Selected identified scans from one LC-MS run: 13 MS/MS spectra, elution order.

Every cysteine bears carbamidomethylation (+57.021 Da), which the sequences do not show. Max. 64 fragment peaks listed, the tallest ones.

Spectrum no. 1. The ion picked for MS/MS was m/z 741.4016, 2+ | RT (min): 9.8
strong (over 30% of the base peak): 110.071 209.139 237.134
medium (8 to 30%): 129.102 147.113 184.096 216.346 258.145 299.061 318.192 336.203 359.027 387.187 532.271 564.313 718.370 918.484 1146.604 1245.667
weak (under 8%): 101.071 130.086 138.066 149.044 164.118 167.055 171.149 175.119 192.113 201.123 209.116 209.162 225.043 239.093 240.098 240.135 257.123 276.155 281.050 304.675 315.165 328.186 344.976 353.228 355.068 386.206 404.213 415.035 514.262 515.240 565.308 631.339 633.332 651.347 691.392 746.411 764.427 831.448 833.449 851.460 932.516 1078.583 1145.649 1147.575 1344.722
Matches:
  HVVK[+100.0160]SISVQQEK: 99%
Elemental formula: C64H108N18O22
Organism: Mus musculus
Order not fixed by the main ion series: none
Annotated peaks:
101.071,Q immonium
110.071,H immonium
129.102,y1-H2O
130.086,y1-NH3
147.113,y1
201.123,internal SI
209.139,a2
237.134,b2
257.123,internal QQ
258.145,y2-H2O
276.155,y2
315.165,internal SVQ
318.192,b3-H2O
328.186,internal VK[+100.0160]
336.203,b3
386.206,y3-H2O
387.187,y3-NH3
404.213,y3
514.262,y4-H2O
515.240,y4-NH3
532.271,y4
564.313,b4
631.339,y5
633.332,b5-H2O
651.347,b5
718.370,y6
746.411,b6-H2O
764.427,b6
831.448,y7
833.449,b7-H2O
851.460,b7
918.484,y8
932.516,b8-H2O
1078.583,b9
1146.604,y9
1245.667,y10
1344.722,y11

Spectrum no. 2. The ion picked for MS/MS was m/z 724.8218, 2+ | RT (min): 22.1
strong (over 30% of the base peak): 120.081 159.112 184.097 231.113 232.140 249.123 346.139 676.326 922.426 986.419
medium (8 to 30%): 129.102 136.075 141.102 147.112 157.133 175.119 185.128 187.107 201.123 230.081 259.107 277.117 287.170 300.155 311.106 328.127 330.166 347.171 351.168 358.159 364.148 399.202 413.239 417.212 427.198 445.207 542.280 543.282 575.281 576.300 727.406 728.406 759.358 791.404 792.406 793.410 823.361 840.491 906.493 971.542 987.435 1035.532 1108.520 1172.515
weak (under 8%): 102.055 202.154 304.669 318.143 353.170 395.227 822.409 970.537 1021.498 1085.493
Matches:
  EFSVYM[+15.9949]TK[+100.0160]DGR: 99%
Elemental formula: C62H93N15O23S
Organism: Mus musculus
Order not fixed by the main ion series: E1-F2
Annotated peaks:
102.055,a1
120.081,F immonium
136.075,Y immonium
159.112,internal SV-CO
175.119,y1
187.107,internal SV
232.140,y2
249.123,a2
259.107,b2-H2O
277.117,b2
311.106,internal YM[+15.9949]
330.166,internal TK[+100.0160]
346.139,b3-H2O
347.171,y3
364.148,b3
445.207,b4-H2O
575.281,y4
676.326,y5
759.358,y6-CH4SO
823.361,y6
922.426,y7-CH4SO
986.419,y7
1021.498,y8-CH4SO
1085.493,y8
1108.520,y9-CH4SO
1172.515,y9

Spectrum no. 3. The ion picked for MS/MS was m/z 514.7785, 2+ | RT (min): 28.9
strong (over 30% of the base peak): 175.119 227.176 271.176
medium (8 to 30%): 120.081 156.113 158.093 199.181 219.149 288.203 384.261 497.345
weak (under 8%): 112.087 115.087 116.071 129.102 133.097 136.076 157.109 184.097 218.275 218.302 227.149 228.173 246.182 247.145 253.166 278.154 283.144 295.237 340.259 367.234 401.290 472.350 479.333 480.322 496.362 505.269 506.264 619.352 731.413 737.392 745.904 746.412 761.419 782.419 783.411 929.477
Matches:
  VFYLK[+100.0160]MK: 90%
Elemental formula: C50H77N9O12S
Order not fixed by the main ion series: M6-K7
Annotated peaks:
120.081,F immonium
129.102,y1-H2O
136.076,Y immonium
219.149,a2
247.145,b2
278.154,y2
506.264,y3
619.352,y4
782.419,y5
929.477,y6

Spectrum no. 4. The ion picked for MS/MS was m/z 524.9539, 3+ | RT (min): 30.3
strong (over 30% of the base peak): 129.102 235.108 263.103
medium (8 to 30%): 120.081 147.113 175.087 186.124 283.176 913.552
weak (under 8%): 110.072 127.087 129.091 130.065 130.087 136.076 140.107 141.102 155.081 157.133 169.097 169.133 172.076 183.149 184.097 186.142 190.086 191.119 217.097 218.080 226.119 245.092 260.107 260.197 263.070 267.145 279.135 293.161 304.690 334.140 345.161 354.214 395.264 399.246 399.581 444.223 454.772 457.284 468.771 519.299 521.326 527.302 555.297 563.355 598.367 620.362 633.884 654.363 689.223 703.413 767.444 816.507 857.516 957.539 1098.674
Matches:
  DFAPGKPLK[+100.0160]CVIK: 90%
  DFAPGK[+100.0160]PLKCVIK: 10%
Positional isomers that this scan does not fully resolve.
Elemental formula: C72H117N17O20S
Organism: Mus musculus
Order not fixed by the main ion series: D1-F2, P4-K6, P7-K9, C10-V11
Annotated peaks under the best match:
120.081,F immonium
127.087,internal PG-CO
129.102,y1-H2O
130.087,y1-NH3
141.102,internal AP-CO
147.113,y1
155.081,internal PG
169.097,internal AP
186.124,internal GK
226.119,internal APG
235.108,a2
245.092,b2-H2O
260.107,internal CV
260.197,y2
263.103,b2
283.176,internal PGK
334.140,b3
354.214,internal APGK
519.299,y4
620.362,y10++
957.539,y7

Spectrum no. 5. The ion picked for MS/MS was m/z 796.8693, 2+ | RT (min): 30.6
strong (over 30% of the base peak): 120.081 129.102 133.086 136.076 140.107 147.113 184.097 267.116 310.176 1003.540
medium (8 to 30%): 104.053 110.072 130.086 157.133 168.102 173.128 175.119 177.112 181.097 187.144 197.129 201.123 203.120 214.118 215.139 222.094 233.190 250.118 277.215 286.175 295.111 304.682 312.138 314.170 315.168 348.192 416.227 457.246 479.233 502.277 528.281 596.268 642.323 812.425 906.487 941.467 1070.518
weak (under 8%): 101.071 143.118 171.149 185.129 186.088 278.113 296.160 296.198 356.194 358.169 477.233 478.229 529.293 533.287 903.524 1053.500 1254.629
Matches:
  MYK[+100.0160]EEGLNAFYK: 99%
Elemental formula: C73H105N15O23S
Organism: Mus musculus
Order not fixed by the main ion series: M1-Y2, G6-L7
Annotated peaks:
104.053,M immonium
120.081,F immonium
129.102,y1-H2O
130.086,y1-NH3
136.076,Y immonium
147.113,y1
267.116,a2
295.111,b2
310.176,y2
356.194,internal GLNA
457.246,y3
528.281,y4
642.323,y5
812.425,y7
941.467,y8
1053.500,y9-NH3
1070.518,y9

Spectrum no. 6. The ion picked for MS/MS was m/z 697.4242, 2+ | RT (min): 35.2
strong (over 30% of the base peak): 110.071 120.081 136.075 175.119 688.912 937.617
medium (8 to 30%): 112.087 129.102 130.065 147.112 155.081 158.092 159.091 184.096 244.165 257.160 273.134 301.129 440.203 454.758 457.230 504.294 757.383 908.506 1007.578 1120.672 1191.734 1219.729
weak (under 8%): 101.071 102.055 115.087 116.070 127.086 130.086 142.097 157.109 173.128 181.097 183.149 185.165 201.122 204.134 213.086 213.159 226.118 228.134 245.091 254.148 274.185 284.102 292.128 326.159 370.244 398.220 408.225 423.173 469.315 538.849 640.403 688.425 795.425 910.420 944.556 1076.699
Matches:
  NWRPQLLVLVR: 99%
Elemental formula: C65H108N20O14
Organism: Mus musculus
Order not fixed by the main ion series: P4-L6
Annotated peaks:
101.071,Q immonium
112.087,R-NH3 immonium
157.109,y1-H2O
158.092,y1-NH3
159.091,W immonium
175.119,y1
185.165,internal LV-CO
213.159,internal LV
226.118,internal PQ
257.160,y2-NH3
273.134,a2
274.185,y2
284.102,b2-NH3
301.129,b2
370.244,y3-NH3
398.220,b6++
440.203,b3-NH3
454.758,b7++
457.230,b3
469.315,y8++
504.294,b8++
538.849,y9-NH3++
640.403,y10++
688.425,prec-H2O++
688.912,prec-NH3++
795.425,b6
908.506,b7
937.617,y8
1007.578,b8
1076.699,y9-NH3
1191.734,a10
1219.729,b10

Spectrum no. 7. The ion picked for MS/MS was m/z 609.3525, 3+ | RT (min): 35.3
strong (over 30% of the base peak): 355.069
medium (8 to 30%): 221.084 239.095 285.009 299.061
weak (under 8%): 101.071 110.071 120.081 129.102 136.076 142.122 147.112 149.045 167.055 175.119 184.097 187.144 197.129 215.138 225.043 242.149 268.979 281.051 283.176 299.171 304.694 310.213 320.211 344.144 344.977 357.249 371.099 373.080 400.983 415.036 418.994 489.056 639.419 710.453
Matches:
  LTIQGLK[+100.0160]DFAPGKPLK: 90%
Elemental formula: C85H140N20O24
Organism: Mus musculus
Order not fixed by the main ion series: L1-T2, I3-F9, P11-K13, P14-L15
Annotated peaks:
101.071,Q immonium
120.081,F immonium
129.102,y1-H2O
147.112,y1
187.144,a2
197.129,b2-H2O
215.138,b2
310.213,b3-H2O
320.211,y6++
357.249,y3
639.419,y6
710.453,y7

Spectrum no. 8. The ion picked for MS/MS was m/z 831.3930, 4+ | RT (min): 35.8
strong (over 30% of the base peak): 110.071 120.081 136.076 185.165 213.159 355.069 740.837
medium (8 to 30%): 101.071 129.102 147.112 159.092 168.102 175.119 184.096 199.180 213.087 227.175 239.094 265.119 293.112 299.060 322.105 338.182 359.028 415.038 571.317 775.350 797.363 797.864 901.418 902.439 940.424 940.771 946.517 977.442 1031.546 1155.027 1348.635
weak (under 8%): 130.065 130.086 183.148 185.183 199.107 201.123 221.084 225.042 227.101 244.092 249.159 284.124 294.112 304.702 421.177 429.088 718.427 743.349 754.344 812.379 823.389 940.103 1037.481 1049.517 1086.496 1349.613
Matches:
  IVYEGPELNHAFGLCHHGNYLFWTEYR: 90%
Elemental formula: C155H212N40O41S
Organism: Mus musculus
Order not fixed by the main ion series: I1-V2, Y3-E4, G5-H16, G18-Y20, W23-E25
Annotated peaks:
110.071,H immonium
120.081,F immonium
136.076,Y immonium
159.092,W immonium
175.119,y1
185.165,a2
213.159,b2
284.124,internal EGP
338.182,y2
743.349,y11++
754.344,y5
901.418,y6
940.103,y23+++
1155.027,b20++
1348.635,y10

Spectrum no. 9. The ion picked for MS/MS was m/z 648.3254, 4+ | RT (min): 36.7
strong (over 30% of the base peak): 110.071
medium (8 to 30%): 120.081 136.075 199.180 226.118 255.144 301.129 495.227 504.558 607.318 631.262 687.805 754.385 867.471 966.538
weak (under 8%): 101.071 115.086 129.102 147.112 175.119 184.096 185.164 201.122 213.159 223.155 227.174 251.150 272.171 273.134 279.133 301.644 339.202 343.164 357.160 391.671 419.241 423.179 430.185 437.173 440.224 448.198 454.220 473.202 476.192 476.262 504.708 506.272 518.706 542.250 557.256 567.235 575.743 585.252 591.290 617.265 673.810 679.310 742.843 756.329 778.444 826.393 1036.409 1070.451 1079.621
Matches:
  HYFHQCYPQLHIVLFTSFPR: 99%
Elemental formula: C124H172N32O28S
Organism: Mus musculus
Order not fixed by the main ion series: H1-Y2
Annotated peaks:
101.071,Q immonium
110.071,H immonium
120.081,F immonium
136.075,Y immonium
175.119,y1
185.164,internal IV-CO
213.159,internal IV
223.155,internal LH-CO
226.118,internal PQ
251.150,internal LH
255.144,y2-NH3
272.171,y2
273.134,a2
301.129,b2
339.202,internal PQL
357.160,b5++
419.241,y3
430.185,b3-H2O
437.173,b6++
448.198,b3
476.262,internal PQLH
504.558,b11+++
506.272,y4
518.706,b7++
542.250,b12+++
557.256,a4
567.235,b8++
585.252,b4
607.318,y5
631.262,b9++
687.805,b10++
754.385,y6
756.329,b11++
867.471,y7
966.538,y8
1036.409,b7
1079.621,y9

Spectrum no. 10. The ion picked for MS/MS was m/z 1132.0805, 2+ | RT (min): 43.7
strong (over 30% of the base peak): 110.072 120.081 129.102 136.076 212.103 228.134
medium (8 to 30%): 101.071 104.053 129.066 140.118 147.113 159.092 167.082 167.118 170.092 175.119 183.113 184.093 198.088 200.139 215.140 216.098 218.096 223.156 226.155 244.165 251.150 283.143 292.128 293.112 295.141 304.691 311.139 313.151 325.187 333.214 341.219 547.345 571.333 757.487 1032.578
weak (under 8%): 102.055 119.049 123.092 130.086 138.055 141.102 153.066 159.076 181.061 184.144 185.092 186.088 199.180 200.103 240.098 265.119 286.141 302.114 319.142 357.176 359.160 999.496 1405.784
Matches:
  EAWDAGK[+100.0160]FASEITPITISVK: 90%
Elemental formula: C103H159N23O34
Organism: Mus musculus
Order not fixed by the main ion series: E1-K7, F8-T13, P14-I15, T16-I17, S18-V19
Annotated peaks:
102.055,a1
120.081,F immonium
129.102,y1-H2O
130.086,y1-NH3
147.113,y1
159.092,W immonium
333.214,y3
547.345,y5
757.487,y7
1405.784,y13

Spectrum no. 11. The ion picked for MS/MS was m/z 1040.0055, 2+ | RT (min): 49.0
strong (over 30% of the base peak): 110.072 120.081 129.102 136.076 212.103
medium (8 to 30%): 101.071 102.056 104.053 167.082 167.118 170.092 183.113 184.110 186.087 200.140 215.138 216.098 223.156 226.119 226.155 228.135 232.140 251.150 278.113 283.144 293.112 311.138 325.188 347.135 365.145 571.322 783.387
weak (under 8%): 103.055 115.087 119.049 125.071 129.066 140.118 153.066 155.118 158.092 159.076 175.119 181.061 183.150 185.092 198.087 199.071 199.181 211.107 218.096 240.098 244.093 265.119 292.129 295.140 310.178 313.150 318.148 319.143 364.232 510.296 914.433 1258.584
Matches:
  YNSMVLICALMGSESLYK: 90%
Elemental formula: C91H147N21O28S3
Organism: Mus musculus
Order not fixed by the main ion series: Y1-N2, M4-I7, C8-L10, G12-E14, S15-L16, Y17-K18
Annotated peaks:
102.056,E immonium
104.053,M immonium
129.102,y1-H2O
136.076,Y immonium
278.113,b2
310.178,y2
347.135,b3-H2O
365.145,b3
510.296,y4
783.387,y7
914.433,y8
1258.584,y11

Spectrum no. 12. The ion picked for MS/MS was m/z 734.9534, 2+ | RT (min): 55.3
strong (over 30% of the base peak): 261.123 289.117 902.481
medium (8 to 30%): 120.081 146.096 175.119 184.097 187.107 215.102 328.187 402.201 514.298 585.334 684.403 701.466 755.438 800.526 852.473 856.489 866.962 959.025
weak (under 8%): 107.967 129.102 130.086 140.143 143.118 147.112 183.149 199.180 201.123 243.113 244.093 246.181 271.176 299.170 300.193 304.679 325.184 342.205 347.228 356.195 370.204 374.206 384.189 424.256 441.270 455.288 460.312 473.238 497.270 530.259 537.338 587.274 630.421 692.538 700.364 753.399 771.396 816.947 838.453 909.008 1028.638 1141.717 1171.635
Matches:
  DVILK[+100.0160]VAGILTVK: 99%
Elemental formula: C68H121N15O20
Organism: Mus musculus
Order not fixed by the main ion series: D1-V2, V6-A7, G8-I9
Annotated peaks:
129.102,y1-H2O
130.086,y1-NH3
147.112,y1
187.107,a2
215.102,b2
246.181,y2
300.193,a3
328.187,b3
347.228,y3
441.270,b4
460.312,y4
630.421,y6
800.526,y8
1028.638,y9
1141.717,y10

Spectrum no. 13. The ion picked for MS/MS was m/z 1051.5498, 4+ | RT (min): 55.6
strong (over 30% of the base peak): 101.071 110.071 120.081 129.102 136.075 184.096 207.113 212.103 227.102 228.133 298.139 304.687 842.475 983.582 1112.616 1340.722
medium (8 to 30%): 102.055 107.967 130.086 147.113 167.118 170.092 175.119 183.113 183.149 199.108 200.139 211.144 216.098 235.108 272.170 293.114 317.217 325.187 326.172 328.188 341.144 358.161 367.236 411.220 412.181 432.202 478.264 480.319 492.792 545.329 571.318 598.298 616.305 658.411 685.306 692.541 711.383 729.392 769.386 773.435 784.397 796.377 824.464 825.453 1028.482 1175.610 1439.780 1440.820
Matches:
  SFQGPVLIGSAQGGVNIEDVAAENPEAIVK[+100.0160]EPIDIVEGIK: 90%
Elemental formula: C186H300N46O64
Organism: Mus musculus
Order not fixed by the main ion series: S1-F2, Q3-V6, G9-I28, P32-I33, V36-E37, G38-I39
Annotated peaks:
101.071,Q immonium
102.055,E immonium
120.081,F immonium
129.102,y1-H2O
130.086,y1-NH3
147.113,y1
207.113,a2
216.098,internal GSA
235.108,b2
298.139,internal PEA
317.217,y3
326.172,internal PID
328.188,internal DIV
341.144,internal ENP
358.161,internal IED
367.236,internal GPVL
411.220,internal PEAI
412.181,internal AENP
480.319,internal PVLIG
545.329,y5
598.298,b6-H2O
616.305,b6
658.411,y6
711.383,b7-H2O
729.392,b7
773.435,y7
824.464,b8-H2O
825.453,b8-NH3
842.475,b8
983.582,y9
1112.616,y10
1340.722,y11
1439.780,y12

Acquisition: Sample: Mus musculus. Recorded for this sample: strain: C57BL/6; material: brain tissue; treatment: sham (saline injection); time: 3 days after surgery; extract: succinyllysine-enriched peptides. Digestion of the proteins employed trypsin. Fragmentation by HCD; spectra measured on Q Exactive HF.